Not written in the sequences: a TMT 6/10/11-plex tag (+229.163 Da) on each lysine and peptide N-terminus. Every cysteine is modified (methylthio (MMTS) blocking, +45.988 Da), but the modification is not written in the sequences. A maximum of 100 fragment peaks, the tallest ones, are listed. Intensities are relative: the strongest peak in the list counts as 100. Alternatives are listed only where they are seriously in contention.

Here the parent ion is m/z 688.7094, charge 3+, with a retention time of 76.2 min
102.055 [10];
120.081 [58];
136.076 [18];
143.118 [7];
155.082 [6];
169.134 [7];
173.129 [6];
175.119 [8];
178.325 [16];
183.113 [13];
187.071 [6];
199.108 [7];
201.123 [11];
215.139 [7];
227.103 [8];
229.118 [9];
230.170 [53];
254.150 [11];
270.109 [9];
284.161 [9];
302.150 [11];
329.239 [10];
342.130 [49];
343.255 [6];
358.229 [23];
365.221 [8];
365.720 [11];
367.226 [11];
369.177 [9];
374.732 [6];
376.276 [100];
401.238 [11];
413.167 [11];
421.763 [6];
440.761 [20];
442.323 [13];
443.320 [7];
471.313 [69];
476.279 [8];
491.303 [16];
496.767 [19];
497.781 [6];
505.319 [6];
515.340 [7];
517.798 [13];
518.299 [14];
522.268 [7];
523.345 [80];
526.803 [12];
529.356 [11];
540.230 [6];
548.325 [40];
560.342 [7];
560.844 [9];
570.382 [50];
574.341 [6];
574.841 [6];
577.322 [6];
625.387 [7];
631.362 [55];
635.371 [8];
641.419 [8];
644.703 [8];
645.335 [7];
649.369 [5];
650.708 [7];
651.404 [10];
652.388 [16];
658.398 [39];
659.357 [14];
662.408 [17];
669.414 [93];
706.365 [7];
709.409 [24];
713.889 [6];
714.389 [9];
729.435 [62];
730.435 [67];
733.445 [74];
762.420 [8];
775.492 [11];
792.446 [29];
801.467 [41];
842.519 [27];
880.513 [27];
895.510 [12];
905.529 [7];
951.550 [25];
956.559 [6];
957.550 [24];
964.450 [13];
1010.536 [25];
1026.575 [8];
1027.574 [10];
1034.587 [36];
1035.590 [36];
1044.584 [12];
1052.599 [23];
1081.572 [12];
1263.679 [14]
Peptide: VIQYFATIAVT(+79.97)GDK - 99%
Molecular formula: C87[13C]8H153N18[15N]2O28P
Error: -2.2 ppm
Explained intensity: 39%
Bond coverage: 10 of 13
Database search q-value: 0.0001
Ions assigned:
m/z 120.081: Imm-F
m/z 136.076: Imm-Y
m/z 230.170: tag ion
m/z 329.239: b1
m/z 365.720: y5-98^2
m/z 376.276: y1
m/z 401.238: y6-98^2
m/z 442.323: b2
m/z 491.303: y2
m/z 548.325: y3
m/z 570.382: b3
m/z 631.362: y4-98
m/z 730.435: y5-98
m/z 733.445: b4
m/z 801.467: y6-98
m/z 880.513: b5
m/z 951.550: b6
m/z 1034.587: b7-18
m/z 1035.590: b7-18 isotope
m/z 1052.599: b7

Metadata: The sample under study is from Mus musculus. Sample conditions: strain: C57BL/6J; material: quadriceps muscle; extract: TiO2 phosphopeptide enrichment (acetyl-lysine flow-through); sex: male; mixed groups: young, aged, aged + Corylin, pooled reference. The enzyme used for digestion was trypsin. Instrument | Orbitrap Fusion Lumos.